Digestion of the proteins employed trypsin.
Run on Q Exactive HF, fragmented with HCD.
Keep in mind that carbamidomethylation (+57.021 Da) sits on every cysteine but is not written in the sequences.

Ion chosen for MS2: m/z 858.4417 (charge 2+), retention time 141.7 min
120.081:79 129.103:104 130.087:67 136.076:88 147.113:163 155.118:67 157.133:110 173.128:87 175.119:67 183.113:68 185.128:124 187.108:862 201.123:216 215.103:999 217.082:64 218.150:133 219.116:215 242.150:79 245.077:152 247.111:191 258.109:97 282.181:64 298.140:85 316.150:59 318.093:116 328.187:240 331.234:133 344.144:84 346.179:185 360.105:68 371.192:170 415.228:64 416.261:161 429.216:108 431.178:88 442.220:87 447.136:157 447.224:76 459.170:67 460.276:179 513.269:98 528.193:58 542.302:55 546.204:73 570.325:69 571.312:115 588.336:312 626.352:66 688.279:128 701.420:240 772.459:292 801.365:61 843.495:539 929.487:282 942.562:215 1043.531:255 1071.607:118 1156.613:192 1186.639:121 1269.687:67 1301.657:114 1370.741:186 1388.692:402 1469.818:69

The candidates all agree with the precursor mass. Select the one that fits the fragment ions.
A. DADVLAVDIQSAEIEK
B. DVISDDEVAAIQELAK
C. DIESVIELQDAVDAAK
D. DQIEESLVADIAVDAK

Choice B (DVISDDEVAAIQELAK).

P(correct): 0.99
Peak annotations: {"147.113": "y1", "218.150": "y2", "331.234": "y3", "460.276": "y4", "588.336": "y5", "701.420": "y6", "772.459": "y7", "843.495": "y8", "942.562": "y9", "1071.607": "y10", "1186.639": "y11", "1301.657": "y12", "1388.692": "y13", "215.103": "b2", "328.187": "b3", "129.103": "y1-H2O", "130.087": "y1-NH3", "201.123": "y2-NH3", "570.325": "y5-H2O", "571.312": "y5-NH3", "187.108": "a2", "157.133": "int(AI-CO)", "185.128": "int(AI)", "217.082": "int(DE-CO)", "242.150": "int(IQ)", "245.077": "int(DE)", "258.109": "int(QE)", "298.140": "int(ISD-H2O)", "316.150": "int(ISD)", "318.093": "int(SDD)", "344.144": "int(DEV)", "360.105": "int(DDE)", "371.192": "int(IQE)", "431.178": "int(ISDD)", "447.136": "int(SDDE)", "459.170": "int(DDEV)"}